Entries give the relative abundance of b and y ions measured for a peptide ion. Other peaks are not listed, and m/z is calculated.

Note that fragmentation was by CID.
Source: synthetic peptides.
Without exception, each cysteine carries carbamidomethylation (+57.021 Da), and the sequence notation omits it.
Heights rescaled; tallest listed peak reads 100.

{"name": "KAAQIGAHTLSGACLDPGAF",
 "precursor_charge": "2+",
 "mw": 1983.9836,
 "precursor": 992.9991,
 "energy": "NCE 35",
 "data": [[294.1448, 1, "y3"], [391.1976, 46, "y4"], [399.2350, 1, "b4"], [496.2878, 1, "b10^2"], [506.2245, 6, "y5"], [512.3191, 3, "b5"], [539.8038, 1, "b11^2"], [568.3146, 1, "b12^2"], [569.3406, 1, "b6"], [603.8331, 5, "b13^2"], [619.3086, 1, "y6"], [640.3777, 4, "b7"], [673.3139, 1, "y13^2"], [683.8484, 2, "b14^2"], [708.8325, 1, "y14^2"], [737.3432, 1, "y15^2"], [740.3904, 5, "b15^2"], [777.4366, 7, "b8"], [779.3392, 4, "y7"], [797.9039, 63, "b16^2"], [846.4303, 5, "b17^2"], [850.3763, 1, "y8"], [857.9145, 1, "y17^2"], [874.9410, 13, "b18^2"], [878.4843, 6, "b9"], [893.4330, 1, "y18^2"], [907.3978, 2, "y9"], [910.4596, 73, "b19^2"], [994.4299, 1, "y10"], [1078.6003, 9, "b11"], [1107.5139, 2, "y11"], [1135.6218, 2, "b12"], [1206.6589, 16, "b13"], [1208.5616, 3, "y12"], [1345.6205, 4, "y13"], [1366.6896, 4, "b14"], [1416.6576, 1, "y14"], [1473.6791, 5, "y15"], [1479.7737, 14, "b15"], [1586.7632, 2, "y16"], [1594.8007, 100, "b16"], [1691.8534, 1, "b17"], [1714.8218, 1, "y17"], [1785.8589, 1, "y18"], [1819.9120, 1, "b19"], [1856.8960, 1, "y19"]]}

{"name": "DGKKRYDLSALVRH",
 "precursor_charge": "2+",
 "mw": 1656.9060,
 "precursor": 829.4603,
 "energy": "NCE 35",
 "data": [[301.1506, 1, "b3"], [312.1779, 1, "y2"], [398.2454, 1, "y7^2"], [411.2463, 1, "y3"], [429.2456, 1, "b4"], [432.2221, 1, "b7^2"], [455.7589, 1, "y8^2"], [524.3303, 1, "y4"], [532.2802, 1, "b9^2"], [537.2905, 1, "y9^2"], [585.3467, 1, "b5"], [595.3674, 1, "y5"], [615.3411, 1, "y10^2"], [624.3408, 1, "b11^2"], [673.8750, 3, "b12^2"], [679.3886, 1, "y11^2"], [682.3995, 3, "y6"], [743.4361, 5, "y12^2"], [748.4100, 5, "b6"], [751.9255, 12, "b13^2"], [771.9468, 100, "y13^2"], [795.4835, 16, "y7"], [863.4370, 13, "b7"], [910.5105, 1, "y8"], [976.5211, 1, "b8"], [1063.5531, 1, "b9"], [1073.5739, 3, "y9"], [1134.5902, 1, "b10"], [1229.6749, 1, "y10"], [1247.6743, 1, "b11"], [1346.7427, 2, "b12"], [1357.7699, 1, "y11"], [1485.8649, 1, "y12"]]}

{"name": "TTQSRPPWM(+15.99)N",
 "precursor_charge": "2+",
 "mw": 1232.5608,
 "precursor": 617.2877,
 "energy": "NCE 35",
 "data": [[203.1026, 1, "b2"], [280.0962, 2, "y2"], [331.1612, 20, "b3"], [336.1772, 1, "b6^2"], [418.1932, 2, "b4"], [452.2107, 3, "y7^2"], [466.1755, 1, "y3"], [477.7432, 1, "b8^2"], [516.2400, 25, "y8^2"], [551.2609, 38, "b9^2"], [563.2283, 2, "y4"], [566.7639, 3, "y9^2"], [574.2944, 100, "b5"], [660.2810, 90, "y5"], [671.3471, 1, "b6"], [768.3999, 1, "b7"], [816.3821, 6, "y6"], [903.4141, 28, "y7"], [954.4792, 3, "b8"], [1031.4728, 7, "y8"], [1101.5146, 1, "b9"], [1132.5204, 1, "y9"]]}

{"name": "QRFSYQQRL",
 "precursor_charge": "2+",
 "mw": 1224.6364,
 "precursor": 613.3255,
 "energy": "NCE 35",
 "data": [[285.1670, 17, "b2"], [288.2030, 5, "y2"], [354.1954, 10, "y5^2"], [416.2616, 10, "y3"], [432.2354, 5, "b3"], [469.7276, 2, "b7^2"], [471.2456, 3, "y7^2"], [519.2674, 10, "b4"], [544.3202, 17, "y4"], [547.7781, 100, "b8^2"], [549.2961, 13, "y8^2"], [682.3307, 16, "b5"], [707.3835, 13, "y5"], [794.4155, 20, "y6"], [810.3893, 24, "b6"], [938.4479, 18, "b7"], [941.4839, 55, "y7"]]}

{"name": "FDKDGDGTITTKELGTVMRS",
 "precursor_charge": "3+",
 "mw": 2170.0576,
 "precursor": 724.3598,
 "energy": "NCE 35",
 "data": [[262.1510, 1, "y2"], [263.1026, 2, "b2"], [282.1266, 1, "b5^2"], [297.1574, 2, "y5^2"], [339.6401, 1, "b6^2"], [368.1508, 1, "b7^2"], [382.2102, 1, "y7^2"], [391.1976, 4, "b3"], [393.1915, 8, "y3"], [475.2167, 2, "b9^2"], [492.2599, 10, "y4"], [506.2245, 15, "b4"], [510.7790, 8, "y9^2"], [525.7405, 3, "b10^2"], [561.3028, 7, "y10^2"], [563.2460, 4, "b5"], [576.2644, 2, "b11^2"], [593.3076, 19, "y5"], [611.8267, 14, "y11^2"], [640.3119, 12, "b12^2"], [650.3290, 75, "y6"], [668.3687, 11, "y12^2"], [678.2729, 21, "b6"], [704.8332, 14, "b13^2"], [735.2944, 2, "b7"], [747.4033, 54, "y14^2"], [761.3752, 21, "b14^2"], [763.4131, 44, "y7"], [789.8859, 5, "b15^2"], [804.9167, 10, "y15^2"], [833.4274, 68, "y16^2"], [836.3421, 7, "b8"], [840.4098, 4, "b16^2"], [889.9440, 10, "b17^2"], [890.9409, 100, "y17^2"], [892.4557, 75, "y8"], [949.4261, 13, "b9"], [954.9884, 28, "y18^2"], [955.4642, 28, "b18^2"], [1012.5019, 4, "y19^2"], [1020.5507, 15, "y9"], [1033.5148, 6, "b19^2"], [1050.4739, 7, "b10"], [1121.5983, 6, "y10"], [1151.5215, 9, "b11"], [1222.6460, 7, "y11"], [1279.6165, 3, "b12"], [1335.7301, 1, "y12"], [1408.6591, 1, "b13"], [1436.7777, 1, "y13"], [1493.7992, 1, "y14"], [1665.8477, 1, "y16"]]}

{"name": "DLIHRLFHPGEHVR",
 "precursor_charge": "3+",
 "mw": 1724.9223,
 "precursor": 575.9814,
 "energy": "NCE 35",
 "data": [[175.1190, 5, "y1"], [206.1268, 1, "y3^2"], [229.1183, 9, "b2"], [240.1343, 1, "b4^2"], [274.1874, 3, "y2"], [299.1588, 2, "y5^2"], [318.1848, 2, "b5^2"], [342.2024, 3, "b3"], [347.6852, 77, "y6^2"], [374.7269, 5, "b6^2"], [411.2463, 9, "y3"], [416.2146, 6, "y7^2"], [448.2610, 8, "b7^2"], [479.2613, 5, "b4"], [489.7488, 3, "y8^2"], [516.7905, 77, "b8^2"], [540.2889, 12, "y4"], [546.2909, 6, "y9^2"], [565.3169, 15, "b9^2"], [593.8276, 2, "b10^2"], [597.3104, 21, "y5"], [624.3414, 11, "y10^2"], [635.3624, 6, "b5"], [658.3489, 7, "b11^2"], [692.8709, 29, "y11^2"], [694.3631, 100, "y6"], [726.8784, 4, "b12^2"], [748.4464, 21, "b6"], [749.4129, 34, "y12^2"], [776.4126, 8, "b13^2"], [805.9550, 2, "y13^2"], [831.4220, 8, "y7"], [895.5148, 18, "b7"], [978.4904, 2, "y8"], [1032.5737, 30, "b8"], [1091.5745, 1, "y9"], [1315.6906, 1, "b11"]]}

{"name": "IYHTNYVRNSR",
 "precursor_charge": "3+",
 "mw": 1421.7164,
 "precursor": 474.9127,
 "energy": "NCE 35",
 "data": [[175.1190, 2, "y1"], [188.6006, 1, "y3^2"], [207.6104, 1, "b3^2"], [258.1343, 1, "b4^2"], [262.1510, 1, "y2"], [277.1547, 8, "b2"], [315.1557, 1, "b5^2"], [316.1854, 1, "y5^2"], [376.1939, 1, "y3"], [396.6874, 3, "b6^2"], [397.7170, 4, "y6^2"], [414.2136, 10, "b3"], [446.2216, 3, "b7^2"], [454.7385, 17, "y7^2"], [505.2623, 34, "y8^2"], [515.2612, 3, "b4"], [524.2722, 1, "b8^2"], [532.2950, 2, "y4"], [573.7917, 100, "y9^2"], [629.3042, 2, "b5"], [631.3634, 5, "y5"], [655.3234, 20, "y10^2"], [792.3675, 1, "b6"], [794.4268, 1, "y6"], [891.4359, 1, "b7"], [1161.5800, 1, "b9"]]}

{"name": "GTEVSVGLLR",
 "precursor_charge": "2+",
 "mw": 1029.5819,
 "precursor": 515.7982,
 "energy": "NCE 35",
 "data": [[159.0764, 3, "b2"], [175.1190, 6, "y1"], [288.1190, 40, "b3"], [288.2030, 40, "y2"], [322.7081, 1, "y6^2"], [372.2423, 1, "y7^2"], [387.1874, 36, "b4"], [401.2871, 22, "y3"], [436.7636, 21, "y8^2"], [458.3085, 98, "y4"], [474.2195, 21, "b5"], [487.2875, 1, "y9^2"], [557.3770, 38, "y5"], [573.2878, 40, "b6"], [630.3093, 10, "b7"], [644.4090, 100, "y6"], [743.3934, 52, "b8"], [743.4774, 52, "y7"], [856.4775, 12, "b9"], [872.5200, 14, "y8"]]}

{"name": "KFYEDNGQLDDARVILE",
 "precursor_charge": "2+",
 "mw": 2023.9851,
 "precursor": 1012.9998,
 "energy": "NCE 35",
 "data": [[374.2286, 1, "y3"], [439.2340, 4, "b3"], [473.2970, 2, "y4"], [522.2902, 2, "y9^2"], [548.2589, 1, "b9^2"], [568.2766, 8, "b4"], [586.3195, 8, "y10^2"], [629.3981, 6, "y5"], [663.2858, 1, "b11^2"], [683.3035, 52, "b5"], [700.4352, 71, "y6"], [729.3652, 2, "y13^2"], [776.8550, 7, "b13^2"], [815.4622, 34, "y7"], [826.3892, 15, "b14^2"], [854.3679, 5, "b7"], [875.4182, 17, "y15^2"], [882.9312, 40, "b15^2"], [930.4891, 51, "y8"], [939.4733, 100, "b16^2"], [948.9523, 30, "y16^2"], [982.4265, 11, "b8"], [1043.5731, 14, "y9"], [1095.5105, 7, "b9"], [1171.6317, 4, "y10"], [1210.5375, 23, "b10"], [1228.6532, 20, "y11"], [1325.5645, 47, "b11"], [1342.6962, 92, "y12"], [1396.6016, 3, "b12"], [1457.7230, 31, "y13"], [1552.7026, 1, "b13"], [1586.7656, 7, "y14"], [1651.7711, 1, "b14"], [1749.8290, 8, "y15"], [1764.8551, 1, "b15"], [1877.9392, 1, "b16"], [1896.8973, 4, "y16"]]}

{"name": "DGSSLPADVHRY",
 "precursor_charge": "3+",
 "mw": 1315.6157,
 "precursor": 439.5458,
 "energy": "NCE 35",
 "data": [[173.0557, 6, "b2"], [182.0812, 2, "y1"], [260.0877, 8, "b3"], [338.1823, 2, "y2"], [345.1719, 1, "y5^2"], [347.1198, 2, "b4"], [429.2169, 100, "y7^2"], [460.2038, 3, "b5"], [475.2412, 3, "y3"], [485.7589, 36, "y8^2"], [490.2276, 1, "b10^2"], [529.2749, 77, "y9^2"], [557.2566, 1, "b6"], [568.2782, 1, "b11^2"], [572.7909, 45, "y10^2"], [601.3016, 2, "y11^2"], [628.2937, 1, "b7"], [689.3365, 1, "y5"], [743.3206, 1, "b8"], [760.3737, 1, "y6"], [842.3890, 1, "b9"], [857.4265, 1, "y7"], [970.5105, 1, "y8"]]}

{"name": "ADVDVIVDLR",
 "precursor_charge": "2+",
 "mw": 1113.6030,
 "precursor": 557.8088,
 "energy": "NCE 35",
 "data": [[175.1190, 5, "y1"], [187.0713, 3, "b2"], [286.1397, 8, "b3"], [288.2030, 15, "y2"], [308.1949, 1, "y5^2"], [401.1667, 16, "b4"], [403.2299, 31, "y3"], [415.2425, 1, "y7^2"], [464.7767, 13, "y8^2"], [500.2351, 70, "b5"], [502.2984, 53, "y4"], [522.2902, 1, "y9^2"], [613.3192, 34, "b6"], [615.3824, 100, "y5"], [712.3876, 23, "b7"], [714.4509, 19, "y6"], [827.4146, 11, "b8"], [829.4778, 28, "y7"], [928.5462, 11, "y8"], [940.4986, 8, "b9"], [1043.5731, 1, "y9"]]}

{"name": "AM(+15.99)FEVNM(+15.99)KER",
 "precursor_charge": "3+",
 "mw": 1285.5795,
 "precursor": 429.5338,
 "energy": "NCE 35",
 "data": [[175.1190, 1, "y1"], [216.6319, 1, "y3^2"], [219.0798, 7, "b2"], [290.1496, 1, "y4^2"], [304.1616, 1, "y2"], [347.1711, 2, "y5^2"], [366.1482, 1, "b3"], [396.7053, 9, "y6^2"], [432.2565, 1, "y3"], [461.2266, 7, "y7^2"], [492.2199, 1, "b8^2"], [495.1908, 1, "b4"], [534.7607, 100, "y8^2"], [556.7412, 1, "b9^2"], [594.2592, 1, "b5"], [608.2784, 7, "y9^2"], [693.3348, 1, "y5"], [708.3021, 1, "b6"], [792.4033, 1, "y6"], [855.3375, 1, "b7"], [921.4459, 1, "y7"], [983.4325, 1, "b8"]]}

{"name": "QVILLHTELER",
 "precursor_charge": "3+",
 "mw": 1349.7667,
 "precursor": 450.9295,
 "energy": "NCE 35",
 "data": [[175.1190, 3, "y1"], [209.1264, 1, "y3^2"], [228.1343, 5, "b2"], [304.1616, 2, "y2"], [324.1716, 29, "y5^2"], [341.2183, 1, "b3"], [352.7263, 2, "b6^2"], [392.7010, 37, "y6^2"], [417.2456, 6, "y3"], [454.3024, 1, "b4"], [505.7851, 100, "y8^2"], [546.2882, 4, "y4"], [562.3271, 67, "y9^2"], [567.3865, 1, "b5"], [588.8348, 1, "b10^2"], [611.8613, 2, "y10^2"], [647.3359, 23, "y5"], [784.3948, 1, "y6"], [897.4789, 1, "y7"], [934.5356, 1, "b8"]]}

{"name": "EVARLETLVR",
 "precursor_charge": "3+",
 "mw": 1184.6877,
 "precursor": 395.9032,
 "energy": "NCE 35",
 "data": [[137.5973, 1, "y2^2"], [175.1190, 3, "y1"], [194.1394, 3, "y3^2"], [228.6319, 1, "b4^2"], [229.1183, 1, "b2"], [244.6632, 19, "y4^2"], [274.1874, 23, "y2"], [285.1739, 1, "b5^2"], [300.1554, 1, "b3"], [309.1845, 1, "y5^2"], [365.7265, 6, "y6^2"], [387.2714, 27, "y3"], [400.2191, 1, "b7^2"], [443.7771, 16, "y7^2"], [456.2565, 1, "b4"], [456.7611, 1, "b8^2"], [479.2956, 17, "y8^2"], [488.3191, 100, "y4"], [506.2953, 1, "b9^2"], [528.8298, 1, "y9^2"], [569.3406, 1, "b5"], [617.3617, 5, "y5"], [698.3832, 1, "b6"], [730.4457, 2, "y6"], [799.4308, 1, "b7"], [912.5149, 1, "b8"]]}